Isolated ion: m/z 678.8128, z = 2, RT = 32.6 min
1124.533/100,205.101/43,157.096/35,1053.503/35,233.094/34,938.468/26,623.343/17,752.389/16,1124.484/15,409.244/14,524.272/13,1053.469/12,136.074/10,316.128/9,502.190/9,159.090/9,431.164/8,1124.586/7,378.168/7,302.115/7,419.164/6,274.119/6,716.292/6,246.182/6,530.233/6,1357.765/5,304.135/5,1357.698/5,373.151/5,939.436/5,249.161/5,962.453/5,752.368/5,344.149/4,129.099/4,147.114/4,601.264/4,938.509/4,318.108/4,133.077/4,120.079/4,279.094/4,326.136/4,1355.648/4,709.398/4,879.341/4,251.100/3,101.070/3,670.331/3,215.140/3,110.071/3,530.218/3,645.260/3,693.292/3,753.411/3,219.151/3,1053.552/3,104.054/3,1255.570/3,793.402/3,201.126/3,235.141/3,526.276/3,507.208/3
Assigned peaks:
mz,ion
147.114,y1
246.182,y2
409.244,y3
524.272,y4
623.343,y5
752.389,y6
938.468,y7
1053.503,y8
1124.533,y9
1255.570,y10
233.094,b2
304.135,b3
419.164,b4
205.101,a2
274.119,DW-CO internal
302.115,DW internal
326.136,EVD-H2O internal
344.149,EVD internal
373.151,ADW internal
378.168,VDY internal
507.208,EVDY internal
104.054,immonium M
136.074,immonium Y
159.090,immonium W
First choice: TMADWEVDYVK (99%)
Calculated mass: 1355.6068 Da; Intensity explained: 63%; Stretches of unproven order: none

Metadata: The biological material was derived from Schistosoma haematobium. Recorded for this sample: strain: Egyptian strain. Proteolysis was carried out with trypsin. Acquired on TripleTOF 5600.